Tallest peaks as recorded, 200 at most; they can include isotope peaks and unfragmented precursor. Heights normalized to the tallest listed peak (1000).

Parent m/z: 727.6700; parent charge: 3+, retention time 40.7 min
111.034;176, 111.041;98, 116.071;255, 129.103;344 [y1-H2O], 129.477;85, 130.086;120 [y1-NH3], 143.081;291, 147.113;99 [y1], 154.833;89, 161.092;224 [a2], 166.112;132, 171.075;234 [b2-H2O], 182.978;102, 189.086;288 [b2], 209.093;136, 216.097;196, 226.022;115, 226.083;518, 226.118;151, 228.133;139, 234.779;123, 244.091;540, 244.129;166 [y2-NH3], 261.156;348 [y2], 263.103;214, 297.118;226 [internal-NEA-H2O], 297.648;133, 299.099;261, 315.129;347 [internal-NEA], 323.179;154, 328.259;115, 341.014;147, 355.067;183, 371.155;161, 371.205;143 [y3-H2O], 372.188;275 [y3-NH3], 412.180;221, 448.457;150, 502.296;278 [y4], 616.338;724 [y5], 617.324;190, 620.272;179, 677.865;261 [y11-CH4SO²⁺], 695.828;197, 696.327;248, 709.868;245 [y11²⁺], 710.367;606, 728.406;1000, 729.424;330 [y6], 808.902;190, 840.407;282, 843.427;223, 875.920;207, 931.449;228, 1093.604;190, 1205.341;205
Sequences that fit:
1) STNEAMEWM[+15.9949]NNKLNLQNK [moderate]
2) STNEAM[+15.9949]EWMNNKLNLQNK [very weak]
Too few site-determining ions to place the modification firmly.
Organism: Homo sapiens

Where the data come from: The material is from Homo sapiens. The digesting enzyme was trypsin. Note that fragmentation was by HCD.